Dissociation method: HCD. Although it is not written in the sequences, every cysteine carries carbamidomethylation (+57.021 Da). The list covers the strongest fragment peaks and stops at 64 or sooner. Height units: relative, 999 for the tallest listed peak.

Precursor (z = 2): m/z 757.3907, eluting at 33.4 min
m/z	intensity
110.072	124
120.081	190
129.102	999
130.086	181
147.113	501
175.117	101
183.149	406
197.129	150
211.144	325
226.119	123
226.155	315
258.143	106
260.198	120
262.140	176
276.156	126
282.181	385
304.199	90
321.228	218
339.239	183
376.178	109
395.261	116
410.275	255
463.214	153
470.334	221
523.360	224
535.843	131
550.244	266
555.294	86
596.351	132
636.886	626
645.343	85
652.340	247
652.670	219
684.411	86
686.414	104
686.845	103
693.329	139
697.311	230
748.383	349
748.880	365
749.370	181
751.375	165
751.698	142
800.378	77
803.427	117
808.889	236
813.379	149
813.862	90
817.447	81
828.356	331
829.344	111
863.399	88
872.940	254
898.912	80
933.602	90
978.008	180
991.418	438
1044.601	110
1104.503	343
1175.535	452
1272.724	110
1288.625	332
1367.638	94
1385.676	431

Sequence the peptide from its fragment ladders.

At charge 2+, a precursor m/z of 757.3907 gives a neutral mass of 1512.767 Da.

y ladder (C-terminus first), start = water + proton (19.018):
y1 147.113: +128.095 = K
y2 262.140: +115.027 = D
y3 376.178: +114.038 = N
y4 463.214: +87.036 = S
y5 550.244: +87.030 = S
y6 697.311: +147.067 = F
y7 828.356: +131.045 = M
y8 991.418: +163.062 = Y
y9 1104.503: +113.085 = L/I
y10 1175.535: +71.032 = A
y11 1288.625: +113.090 = L/I
y12 1385.676: +97.051 = P
Gap between the last y ion and the whole peptide (MH+): 128.10 = K

Start at 1.007 (a proton) and follow the b series from the N-terminus:
b2 226.155: +225.148 = a mass that would fit K + P
b3 339.239: +113.084 = L/I
b4 410.275: +71.036 = A
b5 523.360: +113.085 = L/I

Peptide match KPLALYMFSSNDK; calc. mass 1512.765 Da. The steps do not tell L from I, so the letters chosen there are not shown by the ladders.

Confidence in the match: confident
Ions assigned:
- imm. F, 120.08
- y1-H2O, 129.10
- y1-NH3, 130.09
- y1, 147.11
- PL-CO internal, 183.15
- PL internal, 211.14
- b2, 226.16
- y2, 262.14
- PLA internal, 282.18
- b3-H2O, 321.23
- b3, 339.24
- y3, 376.18
- b4, 410.28
- y4, 463.21
- b5, 523.36
- y5, 550.24
- y6, 697.31
- p-H2O(2+), 748.38
- p-NH3(2+), 748.88
- y7, 828.36
- y8, 991.42
- y9, 1104.50
- y10, 1175.54
- y11, 1288.63
- y12, 1385.68